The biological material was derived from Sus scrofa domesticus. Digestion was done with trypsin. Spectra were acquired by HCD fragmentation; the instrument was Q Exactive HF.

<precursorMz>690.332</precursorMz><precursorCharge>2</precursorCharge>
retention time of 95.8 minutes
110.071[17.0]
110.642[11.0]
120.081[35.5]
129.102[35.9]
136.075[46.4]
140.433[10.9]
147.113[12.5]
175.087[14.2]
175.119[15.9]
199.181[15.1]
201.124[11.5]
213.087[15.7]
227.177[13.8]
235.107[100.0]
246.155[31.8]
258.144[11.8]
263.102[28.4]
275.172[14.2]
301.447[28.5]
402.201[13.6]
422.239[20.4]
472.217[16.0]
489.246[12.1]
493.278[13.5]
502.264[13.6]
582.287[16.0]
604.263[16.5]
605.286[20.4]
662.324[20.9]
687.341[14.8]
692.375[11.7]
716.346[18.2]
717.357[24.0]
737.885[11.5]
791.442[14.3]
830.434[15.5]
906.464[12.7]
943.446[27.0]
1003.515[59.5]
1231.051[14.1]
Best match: DFNPDVQAAFQK
Probability: 99%
Modified residues: none
Chemical formula: C62H90N16O20
Calculated monoisotopic mass: 1378.6517 Da
Bonds covered: 9 of 11
Specificity: one end was not made by the enzyme
Stretches of unproven order: D1-F2, Q7-A8
Interpreted peaks:
m/z 147.113: y1
m/z 275.172: y2
m/z 422.239: y3
m/z 493.278: y4
m/z 692.375: y6
m/z 791.442: y7
m/z 906.464: y8
m/z 1003.515: y9
m/z 502.264: y9++
m/z 263.102: b2
m/z 129.102: y1-H2O
m/z 258.144: y2-NH3
m/z 235.107: a2
m/z 213.087: int PD
m/z 582.287: int PDVQAA
m/z 120.081: immonium F